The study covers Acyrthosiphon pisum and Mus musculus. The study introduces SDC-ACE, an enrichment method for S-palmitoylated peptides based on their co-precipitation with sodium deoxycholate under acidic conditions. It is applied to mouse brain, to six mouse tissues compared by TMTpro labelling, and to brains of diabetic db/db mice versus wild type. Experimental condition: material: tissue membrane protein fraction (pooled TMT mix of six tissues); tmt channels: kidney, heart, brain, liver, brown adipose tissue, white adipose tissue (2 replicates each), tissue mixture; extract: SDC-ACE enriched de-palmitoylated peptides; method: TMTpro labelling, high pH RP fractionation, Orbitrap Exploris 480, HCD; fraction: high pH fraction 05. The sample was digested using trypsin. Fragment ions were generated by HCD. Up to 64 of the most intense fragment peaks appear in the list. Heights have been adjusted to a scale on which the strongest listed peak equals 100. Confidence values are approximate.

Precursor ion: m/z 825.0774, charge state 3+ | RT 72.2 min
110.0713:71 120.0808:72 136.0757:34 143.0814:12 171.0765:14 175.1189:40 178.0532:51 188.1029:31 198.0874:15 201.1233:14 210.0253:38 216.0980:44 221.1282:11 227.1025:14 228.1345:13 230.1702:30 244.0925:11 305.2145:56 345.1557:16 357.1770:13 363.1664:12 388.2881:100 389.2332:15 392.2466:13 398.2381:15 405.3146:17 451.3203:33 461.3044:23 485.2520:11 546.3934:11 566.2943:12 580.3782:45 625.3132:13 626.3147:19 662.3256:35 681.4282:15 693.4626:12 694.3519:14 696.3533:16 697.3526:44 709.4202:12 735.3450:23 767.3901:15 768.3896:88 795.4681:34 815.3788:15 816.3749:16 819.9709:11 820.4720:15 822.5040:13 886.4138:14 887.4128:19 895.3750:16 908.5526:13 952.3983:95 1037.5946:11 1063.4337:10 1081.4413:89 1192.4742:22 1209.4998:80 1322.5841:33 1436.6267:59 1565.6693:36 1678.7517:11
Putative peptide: NTFK[+304.2071]IENLQEGC[+57.0215]SYYFR
Probability: 99%
Elemental formula: C105[13C]7H166N26[15N]2O33S
Theoretical neutral mass: 2472.2068 Da
Precursor error: +1.4 ppm
Matched intensity: 56%
Bond coverage: 13 of 16
Protein: Titin (Ttn, A2ASS6)
Neutral mass: 2472.210 Da
Ions assigned: 120.0808 imm F; 136.0757 imm Y; 175.1189 y1; 188.1029 a2; 198.0874 b2-H2O; 216.0980 b2; 228.1345 internal NL; 244.0925 internal EN; 305.2145 intact tag; 345.1557 b3-H2O; 357.1770 internal IEN; 363.1664 b3; 389.2332 b4-H2O^2; 398.2381 b4^2; 485.2520 y3; 546.3934 internal K[+304.2071]I; 580.3782 internal FK[+304.2071]; 681.4282 internal TFK[+304.2071]; 693.4626 internal FK[+304.2071]I; 735.3450 y5; 795.4681 b4; 822.5040 internal FK[+304.2071]IE; 895.3750 y6; 908.5526 b5; 952.3983 y7; 1037.5946 b6; 1063.4337 y8-H2O; 1081.4413 y8; 1192.4742 y9-NH3; 1209.4998 y9; 1322.5841 y10; 1436.6267 y11; 1565.6693 y12; 1678.7517 y13